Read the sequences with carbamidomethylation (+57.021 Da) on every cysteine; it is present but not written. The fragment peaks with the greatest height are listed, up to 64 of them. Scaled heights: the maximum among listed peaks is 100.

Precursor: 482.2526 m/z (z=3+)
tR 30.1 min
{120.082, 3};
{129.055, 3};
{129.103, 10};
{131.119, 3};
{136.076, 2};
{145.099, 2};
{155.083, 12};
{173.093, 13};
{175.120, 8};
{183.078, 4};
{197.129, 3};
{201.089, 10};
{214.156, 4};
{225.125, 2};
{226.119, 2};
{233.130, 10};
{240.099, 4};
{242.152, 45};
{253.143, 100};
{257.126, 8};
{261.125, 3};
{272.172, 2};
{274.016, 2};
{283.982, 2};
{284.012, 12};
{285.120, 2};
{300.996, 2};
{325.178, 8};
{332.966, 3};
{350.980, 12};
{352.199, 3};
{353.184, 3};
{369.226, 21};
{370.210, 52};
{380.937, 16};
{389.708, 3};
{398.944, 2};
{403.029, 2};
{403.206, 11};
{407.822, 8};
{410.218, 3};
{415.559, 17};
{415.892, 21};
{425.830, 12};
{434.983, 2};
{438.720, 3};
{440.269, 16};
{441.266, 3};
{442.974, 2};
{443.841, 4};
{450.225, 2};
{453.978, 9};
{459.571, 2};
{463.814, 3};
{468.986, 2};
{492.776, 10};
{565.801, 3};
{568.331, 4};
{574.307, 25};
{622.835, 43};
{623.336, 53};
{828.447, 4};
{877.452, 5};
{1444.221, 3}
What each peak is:
m/z 136.076: immonium Y
m/z 173.093: a2
m/z 175.120: y1
m/z 183.078: b2-H2O
m/z 201.089: b2
m/z 272.172: y2
m/z 352.199: y3-NH3
m/z 369.226: y3
m/z 415.559: y10+++
m/z 415.892: y10+++ isotope
m/z 440.269: y4
m/z 492.776: y8++
m/z 565.801: y9-NH3++
m/z 568.331: y5
m/z 574.307: y9++
m/z 622.835: y10++
m/z 623.336: y10++ isotope
m/z 828.447: y7
Peptide matches: {"EAPYRPYQAPPR": "99%"}
Molecular formula: C66H97N19O18
Theoretical neutral mass: 1443.7259 Da
Error: +7.0 ppm
Matched intensity: 39%
Bonds covered: 9 of 11
Source protein: Claudin-14 (CLDN14, O95500)
Protein positions: 188-199
Taxon: Homo sapiens

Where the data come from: Sample source (organism): Homo sapiens. The technique used to fragment the peptides was HCD.